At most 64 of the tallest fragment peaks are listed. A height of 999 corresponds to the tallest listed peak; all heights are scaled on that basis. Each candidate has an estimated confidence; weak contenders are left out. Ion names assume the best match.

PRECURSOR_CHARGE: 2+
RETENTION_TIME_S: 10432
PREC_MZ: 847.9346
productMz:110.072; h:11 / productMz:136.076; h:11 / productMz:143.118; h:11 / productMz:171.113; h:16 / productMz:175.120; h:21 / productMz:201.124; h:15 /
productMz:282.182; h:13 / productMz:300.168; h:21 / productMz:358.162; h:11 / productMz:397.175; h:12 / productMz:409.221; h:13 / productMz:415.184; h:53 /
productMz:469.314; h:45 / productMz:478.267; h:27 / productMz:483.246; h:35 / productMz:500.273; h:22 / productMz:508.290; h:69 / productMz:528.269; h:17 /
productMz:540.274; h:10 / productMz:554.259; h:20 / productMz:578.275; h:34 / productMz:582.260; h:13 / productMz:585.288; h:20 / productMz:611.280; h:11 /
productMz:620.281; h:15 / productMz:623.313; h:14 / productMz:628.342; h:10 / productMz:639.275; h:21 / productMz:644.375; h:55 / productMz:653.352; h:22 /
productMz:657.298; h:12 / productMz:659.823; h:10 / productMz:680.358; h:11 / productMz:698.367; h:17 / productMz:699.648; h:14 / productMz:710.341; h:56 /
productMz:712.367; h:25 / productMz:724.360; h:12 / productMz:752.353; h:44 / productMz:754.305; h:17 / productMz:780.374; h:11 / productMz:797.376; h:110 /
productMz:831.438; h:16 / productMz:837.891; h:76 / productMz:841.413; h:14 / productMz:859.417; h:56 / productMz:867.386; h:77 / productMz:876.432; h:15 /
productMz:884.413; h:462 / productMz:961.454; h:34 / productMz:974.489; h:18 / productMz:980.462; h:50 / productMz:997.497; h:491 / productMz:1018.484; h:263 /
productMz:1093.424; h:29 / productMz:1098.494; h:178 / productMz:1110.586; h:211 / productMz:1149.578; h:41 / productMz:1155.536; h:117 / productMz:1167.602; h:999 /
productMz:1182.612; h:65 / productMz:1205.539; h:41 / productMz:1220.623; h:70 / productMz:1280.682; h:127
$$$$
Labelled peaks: 136.076 is imm(Y) | 143.118 is a2 | 171.113 is b2 | 175.120 is y1 | 201.124 is internal-LS | 358.162 is internal-LED | 397.175 is b4-H2O | 409.221 is y3 | 415.184 is b4 | 500.273 is a5 | 508.290 is y4 | 528.269 is b5 | 585.288 is b6 | 623.313 is y5 | 680.358 is b7-H2O | 698.367 is b7 | 710.341 is y6 | 797.376 is y7 | 867.386 is y8-NH3 | 884.413 is y8 | 980.462 is y9-NH3 | 997.497 is y9 | 1110.586 is y10 | 1149.578 is y11-H2O | 1167.602 is y11 | 1280.682 is y12
First choice: GLEDIGLLSSSDVYAR (prob. 0.99)
Error: +1.4 ppm; Explained intensity: 66%; Species: Toxoplasma gondii; Order not fixed by the main ion series: G1-L2, E3-D4, Y14-A15

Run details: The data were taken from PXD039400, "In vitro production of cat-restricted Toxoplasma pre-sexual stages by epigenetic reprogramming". The study's record names Homo sapiens and Toxoplasma gondii RH. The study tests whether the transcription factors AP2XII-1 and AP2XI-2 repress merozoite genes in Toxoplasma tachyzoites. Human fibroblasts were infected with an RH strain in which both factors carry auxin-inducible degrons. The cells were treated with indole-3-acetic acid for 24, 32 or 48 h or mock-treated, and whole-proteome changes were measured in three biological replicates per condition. Experimental condition: strain: RH AP2XII-1 mAID / AP2XI-2 mAID; material: infected human foreskin fibroblast cells; genotype: AP2XII-1 and AP2XI-2 conditional double knockdown (auxin-inducible degron); treatment: indole-3-acetic acid (AP2 depletion); time: 48 h; medium: DMEM with 10% fetal bovine serum. Digestion of the proteins employed trypsin. The mass spectrometer used for acquisition was Q Exactive HF.